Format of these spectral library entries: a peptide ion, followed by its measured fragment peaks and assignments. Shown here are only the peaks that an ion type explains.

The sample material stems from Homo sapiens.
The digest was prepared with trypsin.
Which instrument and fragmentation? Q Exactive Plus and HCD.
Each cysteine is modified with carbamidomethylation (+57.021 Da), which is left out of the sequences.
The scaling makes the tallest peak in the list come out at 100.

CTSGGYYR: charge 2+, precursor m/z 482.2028
133.043, 27 [a1]
175.118, 27 [y1]
234.090, 40 [a2]
262.084, 17 [b2]
615.287, 33 [y5]
702.318, 100 [y6]
803.362, 16 [y7]
Confidence: 0.99

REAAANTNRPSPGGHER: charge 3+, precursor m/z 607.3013
157.108, 6 [y1-H2O]
175.118, 31 [y1]
492.752, 21 [b9^2+]
499.260, 4 [b5]
601.299, 18 [prec-H2O^3+]
601.626, 100 [prec-NH3^3+]
613.301, 4 [b6]
652.315, 9 [y6]
690.346, 8 [b14^2+]
732.361, 4 [y14^2+]
758.871, 10 [b15^2+]
767.875, 12 [y15^2+]
823.392, 29 [b16^2+]
832.397, 23 [y16^2+]
836.398, 34 [y8]
Confidence: 0.99

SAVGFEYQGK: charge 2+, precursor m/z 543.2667
84.081, 10 [imm(K-NH3)]
120.081, 10 [imm(F)]
129.102, 24 [y1-H2O]
131.081, 47 [a2]
136.075, 18 [imm(Y)]
159.076, 72 [b2]
495.257, 26 [y4]
624.297, 19 [y5]
771.379, 26 [y6]
828.389, 100 [y7]
927.452, 23 [y8]
Confidence: 0.99

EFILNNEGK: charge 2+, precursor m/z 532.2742
84.045, 6 [imm(E-H2O)]
84.081, 4 [imm(K-NH3)]
86.097, 100 [imm(L/I)]
87.056, 3 [imm(N)]
102.055, 6 [a1]
120.081, 11 [imm(F)]
129.102, 7 [y1-H2O]
147.113, 3 [y1]
204.134, 5 [y2]
228.133, 3 [internal LN]
249.123, 25 [a2]
259.108, 7 [b2-H2O]
277.118, 14 [b2]
315.167, 3 [y3-H2O]
333.175, 3 [y3]
358.135, 3 [internal NNE]
372.193, 6 [b3-H2O]
447.219, 9 [y4]
544.233, 6 [y5-NH3]
561.262, 24 [y5]
657.322, 4 [y6-NH3]
674.346, 34 [y6]
787.431, 14 [y7]
Confidence: 0.99

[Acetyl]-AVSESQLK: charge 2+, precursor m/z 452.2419
72.081, 93 [imm(V)]
84.045, 5 [imm(E-H2O)]
84.081, 15 [imm(K-NH3)]
86.060, 3 [a1]
86.097, 100 [imm(L/I)]
101.071, 8 [imm(Q)]
102.055, 6 [imm(E)]
114.055, 4 [b1]
129.102, 16 [y1-H2O]
130.086, 6 [y1-NH3]
147.112, 11 [y1]
159.113, 3 [internal VS-CO]
185.129, 5 [a2]
187.107, 4 [internal VS]
199.071, 3 [internal SE-H2O]
213.123, 11 [b2]
216.097, 3 [internal SQ]
217.082, 3 [internal SE]
260.197, 6 [y2]
282.145, 3 [b3-H2O]
475.286, 9 [y4]
604.329, 8 [y5]
673.348, 3 [y6-H2O]
691.360, 40 [y6]
790.427, 10 [y7]
Confidence: 0.99